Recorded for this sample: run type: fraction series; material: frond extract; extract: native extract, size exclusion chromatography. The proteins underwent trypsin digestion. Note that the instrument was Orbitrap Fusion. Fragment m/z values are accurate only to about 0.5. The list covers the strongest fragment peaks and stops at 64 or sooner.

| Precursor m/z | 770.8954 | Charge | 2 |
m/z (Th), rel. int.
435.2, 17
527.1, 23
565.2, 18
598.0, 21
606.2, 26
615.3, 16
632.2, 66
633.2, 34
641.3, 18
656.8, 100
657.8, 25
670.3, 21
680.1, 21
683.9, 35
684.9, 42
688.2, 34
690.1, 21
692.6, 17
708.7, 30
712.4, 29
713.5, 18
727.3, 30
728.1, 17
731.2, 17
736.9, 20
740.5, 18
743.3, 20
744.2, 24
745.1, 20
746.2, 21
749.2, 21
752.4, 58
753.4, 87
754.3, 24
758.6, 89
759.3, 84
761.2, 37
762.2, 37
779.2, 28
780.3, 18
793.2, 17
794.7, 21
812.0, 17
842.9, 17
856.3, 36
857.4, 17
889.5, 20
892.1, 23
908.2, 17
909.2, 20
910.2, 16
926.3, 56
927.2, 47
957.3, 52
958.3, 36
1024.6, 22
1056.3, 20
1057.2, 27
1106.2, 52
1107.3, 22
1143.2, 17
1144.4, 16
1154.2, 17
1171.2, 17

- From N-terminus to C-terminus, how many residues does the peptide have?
  14 amino acid residues.

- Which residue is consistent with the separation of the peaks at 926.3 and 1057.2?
  The two peaks differ by 130.9; this matches methionine (M), residue mass 131.0.

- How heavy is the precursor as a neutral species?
  Take the m/z, subtract 1.00728, multiply what remains by 2, and you get 1539.776 Da.

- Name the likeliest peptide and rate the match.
  - GVVNNMFFPTTVSK: confident

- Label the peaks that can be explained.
  598.0: b6-NH3
632.2: y6
633.2: y6 M+1
692.6: y12++
744.2: b7-H2O
779.2: y7
909.2: b8
926.3: y8
1057.2: y9